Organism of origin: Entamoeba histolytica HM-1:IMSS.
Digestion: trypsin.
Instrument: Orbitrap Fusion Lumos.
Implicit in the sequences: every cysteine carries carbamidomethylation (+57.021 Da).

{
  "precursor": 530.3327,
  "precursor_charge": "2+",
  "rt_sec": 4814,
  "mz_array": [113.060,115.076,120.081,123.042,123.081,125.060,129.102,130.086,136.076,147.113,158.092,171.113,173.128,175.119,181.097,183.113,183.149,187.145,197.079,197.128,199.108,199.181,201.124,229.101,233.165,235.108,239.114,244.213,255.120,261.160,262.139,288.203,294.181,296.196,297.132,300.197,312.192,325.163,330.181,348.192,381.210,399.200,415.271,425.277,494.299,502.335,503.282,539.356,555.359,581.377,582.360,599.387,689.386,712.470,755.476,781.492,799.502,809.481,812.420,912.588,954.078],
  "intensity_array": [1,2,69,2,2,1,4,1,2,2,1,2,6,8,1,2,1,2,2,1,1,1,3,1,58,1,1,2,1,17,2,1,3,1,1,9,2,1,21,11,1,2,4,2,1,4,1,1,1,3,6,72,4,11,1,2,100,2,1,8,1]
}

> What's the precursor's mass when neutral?
1058.651 Da, where the mass equals 2 times (m/z − 1.00728).

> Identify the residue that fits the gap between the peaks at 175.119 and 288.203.
For a gap of 113.084, the match is leucine or isoleucine (L/I), with residue mass 113.084.

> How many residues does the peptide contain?
9 amino acid residues.

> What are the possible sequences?
1) FLSLPTLLR 99%

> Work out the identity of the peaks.
immonium F = 120.081 | y1-NH3 = 158.092 | internal-PT-CO = 171.113 | internal-LS-CO = 173.128 | y1 = 175.119 | internal-PT-H2O = 181.097 | internal-LS-H2O = 183.113 | internal-PT = 199.108 | internal-LS = 201.124 | a2 = 233.165 | b2 = 261.160 | y2 = 288.203 | internal-LPT-H2O = 294.181 | y5++ = 300.197 | internal-LPT = 312.192 | b3-H2O = 330.181 | b3 = 348.192 | internal-LPTL = 425.277 | y4 = 502.335 | y5-H2O = 581.377 | y5-NH3 = 582.360 | y5 = 599.387 | y6 = 712.470 | y7-H2O = 781.492 | y7 = 799.502 | y8 = 912.588

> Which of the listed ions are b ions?
b2 and b3.

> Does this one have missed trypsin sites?
None were missed.

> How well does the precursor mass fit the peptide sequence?
The error is +1.9 ppm relative to the theoretical m/z of 530.3317.